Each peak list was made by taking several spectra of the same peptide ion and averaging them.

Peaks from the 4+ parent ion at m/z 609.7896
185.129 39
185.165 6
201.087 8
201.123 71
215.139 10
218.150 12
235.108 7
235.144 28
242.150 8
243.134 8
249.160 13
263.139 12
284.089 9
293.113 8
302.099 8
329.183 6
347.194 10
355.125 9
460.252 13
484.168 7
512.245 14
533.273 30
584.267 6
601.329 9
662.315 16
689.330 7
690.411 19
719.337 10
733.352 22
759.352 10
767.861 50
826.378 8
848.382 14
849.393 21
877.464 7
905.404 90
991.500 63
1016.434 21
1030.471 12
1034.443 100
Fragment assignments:
460.252 → y4
826.378 → y7 +HND
1030.471 → y9 +GF
584.267 → y10++ +H
719.337 → y13++ +GVN
767.861 → y14++ +P
512.245 → y14+++
849.393 → y15++ +Y
263.139 → b2 +VY
759.352 → y14-NH3++
235.144 → a2
First choice: VYEAYIYPGVNHGFHNDSTPR (0.90)
Matched intensity: 22%; Cleavages seen: 8 of 20; Residues the ladder does not order: V1-Y2, E3-I6, G9-N11, G13-F14, H15-D17, S18-R21

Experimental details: Origin (species): Escherichia coli. The experiment used HCD for fragmentation.